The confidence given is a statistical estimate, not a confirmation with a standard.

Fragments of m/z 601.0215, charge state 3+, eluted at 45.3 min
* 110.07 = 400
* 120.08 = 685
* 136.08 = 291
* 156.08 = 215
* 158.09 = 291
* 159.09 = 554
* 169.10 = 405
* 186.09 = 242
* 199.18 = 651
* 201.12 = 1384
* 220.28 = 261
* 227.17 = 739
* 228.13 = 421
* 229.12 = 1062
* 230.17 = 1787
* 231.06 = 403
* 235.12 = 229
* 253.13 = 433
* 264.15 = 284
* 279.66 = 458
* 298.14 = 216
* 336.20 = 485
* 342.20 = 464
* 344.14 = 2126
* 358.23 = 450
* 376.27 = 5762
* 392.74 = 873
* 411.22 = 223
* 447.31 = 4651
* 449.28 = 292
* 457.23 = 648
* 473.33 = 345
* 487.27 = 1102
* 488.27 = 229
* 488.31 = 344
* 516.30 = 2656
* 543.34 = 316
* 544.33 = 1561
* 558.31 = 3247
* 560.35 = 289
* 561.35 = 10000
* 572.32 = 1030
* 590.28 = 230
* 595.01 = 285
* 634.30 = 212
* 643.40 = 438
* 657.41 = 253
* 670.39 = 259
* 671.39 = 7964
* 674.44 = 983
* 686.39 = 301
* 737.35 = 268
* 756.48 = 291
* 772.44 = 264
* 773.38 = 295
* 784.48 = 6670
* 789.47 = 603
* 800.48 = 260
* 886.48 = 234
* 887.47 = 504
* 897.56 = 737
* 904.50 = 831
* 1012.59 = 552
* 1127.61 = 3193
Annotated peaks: int NA-CO 158.09, int NA 186.09, int LL-CO 199.18, int LD-CO 201.12, int LL 227.17, int IN 228.13, int LD 229.12, cleaved tag 230.17, int DD 231.06, int LLD 342.20, int LDD 344.14, b1 358.23, y1 376.27, y2 447.31, int LLDD 457.23, b2 487.27, y3-NH3 544.33, b3 558.31, y3 561.35, precursor-H2O^3 595.01, a4 643.40, y4-NH3 657.41, b4 671.39, y4 674.44, a5 756.48, y5-NH3 772.44, b5 784.48, y5 789.47, y6-H2O 886.48, y6-NH3 887.47, b6 897.56, y6 904.50, b7 1012.59, b8 1127.61
Suggested sequence: [+229.1629]-QEALLLDDINAK[+229.1629] - 99%
Mods: a TMT 6/10/11-plex tag on the N-terminus and a TMT 6/10/11-plex tag on K12 | Calculated monoisotopic mass: 1800.0399 Da | Matched intensity: 82% | Cleavages seen: 11 of 11 | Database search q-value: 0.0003 | Residues whose order the peaks leave open: none

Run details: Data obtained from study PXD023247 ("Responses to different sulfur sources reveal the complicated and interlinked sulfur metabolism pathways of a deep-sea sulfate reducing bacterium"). organism=Oceanidesulfovibrio marinus. Cells lysed by sonication in 8 M urea; reduced, alkylated, trypsin digested; TMT labelled, pooled; high-pH reverse-phase fractionation; nanoLC-MS/MS on Q Exactive Plus, NSI positive mode, data-dependent acquisition. Recorded for this sample: run type: fraction series; strain: CS1; material: cells. Digestion was done with trypsin. Spectra were recorded on Q Exactive Plus using HCD fragmentation.